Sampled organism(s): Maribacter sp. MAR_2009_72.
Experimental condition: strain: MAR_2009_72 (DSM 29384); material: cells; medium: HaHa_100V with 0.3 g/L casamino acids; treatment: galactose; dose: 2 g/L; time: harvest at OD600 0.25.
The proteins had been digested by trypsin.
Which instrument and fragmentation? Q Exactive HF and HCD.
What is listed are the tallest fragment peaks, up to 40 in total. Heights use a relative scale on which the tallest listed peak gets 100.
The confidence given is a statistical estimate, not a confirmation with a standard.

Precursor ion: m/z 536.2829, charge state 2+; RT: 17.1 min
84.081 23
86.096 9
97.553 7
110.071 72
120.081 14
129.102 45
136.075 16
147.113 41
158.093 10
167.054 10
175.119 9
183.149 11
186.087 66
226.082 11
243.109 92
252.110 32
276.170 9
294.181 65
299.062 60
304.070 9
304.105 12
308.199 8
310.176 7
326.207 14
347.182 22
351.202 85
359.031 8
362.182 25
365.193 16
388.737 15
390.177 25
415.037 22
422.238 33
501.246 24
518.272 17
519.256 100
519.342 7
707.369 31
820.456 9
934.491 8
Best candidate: HNIPTAQYK (confidence 99%)
Share of listed intensity explained: 30%
Bonds covered: 5 of 8
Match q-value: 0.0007
Residues the ladder does not order: P4-Q7
Peaks accounted for: 84.08: imm K-NH3, 86.10: imm L/I, 110.07: imm H, 129.10: y1-H2O, 136.08: imm Y, 147.11: y1, 252.11: b2, 310.18: y2, 347.18: b3-H2O, 365.19: b3, 707.37: y6, 820.46: y7, 934.49: y8